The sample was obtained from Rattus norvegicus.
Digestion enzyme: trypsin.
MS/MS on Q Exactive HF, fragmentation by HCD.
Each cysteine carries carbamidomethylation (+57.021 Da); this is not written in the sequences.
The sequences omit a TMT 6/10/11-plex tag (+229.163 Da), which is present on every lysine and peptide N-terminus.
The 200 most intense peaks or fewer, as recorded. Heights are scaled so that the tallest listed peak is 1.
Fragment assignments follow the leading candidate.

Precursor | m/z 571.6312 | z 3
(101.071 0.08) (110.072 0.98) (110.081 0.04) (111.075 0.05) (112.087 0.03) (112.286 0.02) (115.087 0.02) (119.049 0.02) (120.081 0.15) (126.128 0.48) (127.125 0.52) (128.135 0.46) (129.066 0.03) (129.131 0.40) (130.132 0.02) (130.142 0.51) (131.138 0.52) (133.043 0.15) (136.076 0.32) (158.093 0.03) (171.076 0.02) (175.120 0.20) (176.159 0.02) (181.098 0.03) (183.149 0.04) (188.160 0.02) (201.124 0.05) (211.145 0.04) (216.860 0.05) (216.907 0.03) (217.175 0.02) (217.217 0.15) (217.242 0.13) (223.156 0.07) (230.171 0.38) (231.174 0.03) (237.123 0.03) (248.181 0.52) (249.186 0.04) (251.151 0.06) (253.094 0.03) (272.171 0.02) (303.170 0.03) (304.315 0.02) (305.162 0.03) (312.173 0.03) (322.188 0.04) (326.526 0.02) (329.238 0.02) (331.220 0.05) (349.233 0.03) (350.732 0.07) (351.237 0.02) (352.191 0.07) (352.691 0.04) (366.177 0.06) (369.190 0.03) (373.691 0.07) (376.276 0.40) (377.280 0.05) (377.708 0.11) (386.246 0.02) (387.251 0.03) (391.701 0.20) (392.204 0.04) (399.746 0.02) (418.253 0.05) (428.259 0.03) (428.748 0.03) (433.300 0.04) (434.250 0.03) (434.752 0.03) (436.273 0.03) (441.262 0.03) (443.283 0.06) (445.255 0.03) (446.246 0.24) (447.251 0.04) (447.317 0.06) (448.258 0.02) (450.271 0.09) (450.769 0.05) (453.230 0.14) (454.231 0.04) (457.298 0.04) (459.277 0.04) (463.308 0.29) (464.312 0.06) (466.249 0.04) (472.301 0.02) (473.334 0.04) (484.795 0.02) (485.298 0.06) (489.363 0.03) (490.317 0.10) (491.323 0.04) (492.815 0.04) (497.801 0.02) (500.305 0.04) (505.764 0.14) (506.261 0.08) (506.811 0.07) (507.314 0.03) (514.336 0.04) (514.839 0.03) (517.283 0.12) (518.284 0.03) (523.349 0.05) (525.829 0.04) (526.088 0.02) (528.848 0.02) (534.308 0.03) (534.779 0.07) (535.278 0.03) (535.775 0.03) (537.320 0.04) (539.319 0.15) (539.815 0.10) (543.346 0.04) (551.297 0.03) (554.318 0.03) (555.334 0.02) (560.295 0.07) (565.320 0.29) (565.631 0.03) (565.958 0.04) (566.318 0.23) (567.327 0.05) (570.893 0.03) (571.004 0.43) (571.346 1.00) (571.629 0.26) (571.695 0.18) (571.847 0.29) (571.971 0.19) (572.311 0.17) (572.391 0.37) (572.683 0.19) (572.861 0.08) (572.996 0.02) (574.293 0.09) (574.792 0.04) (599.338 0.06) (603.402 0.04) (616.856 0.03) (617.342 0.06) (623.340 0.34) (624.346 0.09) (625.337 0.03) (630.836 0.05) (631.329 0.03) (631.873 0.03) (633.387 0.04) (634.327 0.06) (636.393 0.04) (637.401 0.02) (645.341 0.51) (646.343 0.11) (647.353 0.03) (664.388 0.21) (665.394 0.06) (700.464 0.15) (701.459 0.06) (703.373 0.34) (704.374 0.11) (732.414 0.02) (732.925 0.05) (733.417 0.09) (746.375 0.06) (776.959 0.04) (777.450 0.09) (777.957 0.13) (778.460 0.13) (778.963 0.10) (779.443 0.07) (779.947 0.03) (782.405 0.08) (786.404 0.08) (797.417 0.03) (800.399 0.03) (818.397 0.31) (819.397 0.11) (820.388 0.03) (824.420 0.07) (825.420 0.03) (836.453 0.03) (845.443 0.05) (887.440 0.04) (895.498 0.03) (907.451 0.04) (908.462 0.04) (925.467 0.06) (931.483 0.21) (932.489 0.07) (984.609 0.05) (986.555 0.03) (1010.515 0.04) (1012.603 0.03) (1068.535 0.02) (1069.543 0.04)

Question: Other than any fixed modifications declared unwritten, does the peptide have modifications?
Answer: Yes. Modification(s): deamidation on N2.

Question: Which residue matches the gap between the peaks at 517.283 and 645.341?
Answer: A residue mass of 128.059, that of glutamine (Q), matches the observed gap of 128.058.

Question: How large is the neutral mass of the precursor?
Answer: Neutral mass: 1711.872 Da; formula: (m/z − 1.00728) × 3.

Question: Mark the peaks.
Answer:
imm(Q) 101.071
imm(H) 110.072
imm(H) iso1 111.075
imm(R-NH3) 112.087
imm(F) 120.081
reporter 126.128
reporter 127.125
reporter 128.135
reporter 129.131
reporter 130.132
reporter 130.142
reporter 131.138
y1-NH3 158.093
y1 175.120
cleaved tag 230.171
cleaved tag iso1 231.174
y2-NH3 305.162
y2 322.188
b1 331.220
y5²⁺ 352.191
y5²⁺ iso1 352.691
internal-HLD 366.177
b5²⁺ 391.701
internal-IMF 392.204
a2 418.253
b2 446.246
b2 iso1 447.251
b2 iso2 448.258
y3 453.230
y3 iso1 454.231
y7²⁺ 466.249
b7²⁺ 505.764
b7²⁺ iso1 506.261
b3 517.283
b3 iso1 518.284
y8²⁺ 534.779
y8²⁺ iso1 535.278
y8²⁺ iso2 535.775
prec-H2O³⁺ 565.631
prec-NH3³⁺ 565.958
prec³⁺ 571.629
b8²⁺ 574.293
b8²⁺ iso1 574.792
b9²⁺ 630.836
y10²⁺ 634.327
b4 645.341
b4 iso1 646.343
y5 703.373
y5 iso1 704.374
b5 782.405
y6-H2O 800.399
y6 818.397
y6 iso1 819.397
b6 895.498
y7 931.483
y7 iso1 932.489
b7 1010.515
y8 1068.535

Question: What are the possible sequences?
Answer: TN(+0.98)AQHLDHIMFR (prob. 0.99)

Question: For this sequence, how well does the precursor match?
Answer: Theory gives m/z 571.6295; the error is then +2.9 ppm.

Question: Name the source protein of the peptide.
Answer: Phosphoacetylglucosamine mutase (Pgm3, A6I1U8), residues 30 to 41.